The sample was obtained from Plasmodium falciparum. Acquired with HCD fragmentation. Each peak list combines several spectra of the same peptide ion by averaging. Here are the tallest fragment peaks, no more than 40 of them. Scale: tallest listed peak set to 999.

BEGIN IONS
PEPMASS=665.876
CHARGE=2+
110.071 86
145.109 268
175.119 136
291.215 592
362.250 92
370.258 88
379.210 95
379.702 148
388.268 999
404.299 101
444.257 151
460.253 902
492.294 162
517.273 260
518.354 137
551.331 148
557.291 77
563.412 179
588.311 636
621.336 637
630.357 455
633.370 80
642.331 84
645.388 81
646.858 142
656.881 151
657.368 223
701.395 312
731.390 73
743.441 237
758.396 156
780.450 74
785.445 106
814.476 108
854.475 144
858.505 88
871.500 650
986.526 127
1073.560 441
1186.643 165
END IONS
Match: (+144.10)-ISDQILNVER, 99%
Formula: C54[13C]3H99N16[15N]O19; Calculated mass: 1329.7374 Da; Explained intensity: 50%; Backbone bonds with an ion: 7 of 9; Order taken from the database: N7-E9
Marked peaks:
145.109	tag ion
175.119	y1
460.253	b3
517.273	y4
588.311	b4
630.357	y5
657.368	prec-NH3++
701.395	b5
743.441	y6
814.476	b6
854.475	y7-NH3
871.500	y7
986.526	y8
1073.560	y9